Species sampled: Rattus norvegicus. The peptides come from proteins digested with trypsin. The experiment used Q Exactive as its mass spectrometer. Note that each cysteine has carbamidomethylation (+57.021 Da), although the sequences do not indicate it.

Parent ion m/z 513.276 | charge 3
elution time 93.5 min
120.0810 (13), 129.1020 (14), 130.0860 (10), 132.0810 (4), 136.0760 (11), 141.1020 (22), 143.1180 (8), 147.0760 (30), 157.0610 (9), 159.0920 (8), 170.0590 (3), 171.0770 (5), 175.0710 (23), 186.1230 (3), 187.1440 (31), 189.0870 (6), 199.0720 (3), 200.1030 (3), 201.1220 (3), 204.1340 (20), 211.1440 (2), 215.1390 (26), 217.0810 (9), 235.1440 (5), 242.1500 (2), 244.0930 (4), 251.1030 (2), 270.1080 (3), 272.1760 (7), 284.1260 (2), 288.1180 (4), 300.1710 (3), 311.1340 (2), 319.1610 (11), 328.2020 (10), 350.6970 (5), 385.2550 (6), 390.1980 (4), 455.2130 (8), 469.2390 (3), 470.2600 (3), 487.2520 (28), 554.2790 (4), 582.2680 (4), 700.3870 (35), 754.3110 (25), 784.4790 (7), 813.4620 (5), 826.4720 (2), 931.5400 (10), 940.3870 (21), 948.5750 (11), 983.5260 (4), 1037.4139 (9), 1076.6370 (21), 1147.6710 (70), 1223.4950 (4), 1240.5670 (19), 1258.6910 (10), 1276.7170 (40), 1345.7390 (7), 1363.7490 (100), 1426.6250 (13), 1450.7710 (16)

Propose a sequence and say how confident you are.
SSSEAQFFLRPLR [0.99]

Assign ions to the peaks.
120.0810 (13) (Imm-F), 129.1020 (14) (?), 130.0860 (10) (?), 132.0810 (4) (?), 136.0760 (11) (?), 141.1020 (22) (?), 143.1180 (8) (?), 147.0760 (30) (a2), 157.0610 (9) (b2-H2O), 159.0920 (8) (?), 170.0590 (3) (?), 171.0770 (5) (?), 175.0710 (23) (b2), 186.1230 (3) (?), 187.1440 (31) (?), 189.0870 (6) (int(SE-CO)), 199.0720 (3) (int(SE-H2O)), 200.1030 (3) (int(AQ)), 201.1220 (3) (?), 204.1340 (20) (?), 211.1440 (2) (int(PL)), 215.1390 (26) (?), 217.0810 (9) (int(SE)), 235.1440 (5) (?), 242.1500 (2) (?), 244.0930 (4) (b3-H2O), 251.1030 (2) (?), 270.1080 (3) (int(SEA-H2O)), 272.1760 (7) (?), 284.1260 (2) (?), 288.1180 (4) (int(SEA)), 300.1710 (3) (?), 311.1340 (2) (?), 319.1610 (11) (?), 328.2020 (10) (?), 350.6970 (5) (?), 385.2550 (6) (y3), 390.1980 (4) (?), 455.2130 (8) (?), 469.2390 (3) (?), 470.2600 (3) (?), 487.2520 (28) (?), 554.2790 (4) (?), 582.2680 (4) (?), 700.3870 (35) (?), 754.3110 (25) (?), 784.4790 (7) (y6-NH3), 813.4620 (5) (?), 826.4720 (2) (?), 931.5400 (10) (y7-NH3), 940.3870 (21) (?), 948.5750 (11) (y7), 983.5260 (4) (?), 1037.4139 (9) (?), 1076.6370 (21) (y8), 1147.6710 (70) (y9), 1223.4950 (4) (?), 1240.5670 (19) (?), 1258.6910 (10) (y10-H2O), 1276.7170 (40) (y10), 1345.7390 (7) (y11-H2O), 1363.7490 (100) (y11), 1426.6250 (13) (?), 1450.7710 (16) (y12)

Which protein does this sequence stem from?
Contactin-associated protein 1 (Cntnap1, P97846), residues 766 to 778.

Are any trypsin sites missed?
No missed sites.

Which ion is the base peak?
That's y11 at m/z 1363.7490, in other words the last 11 residues (SEAQFFLRPLR), charge 1+.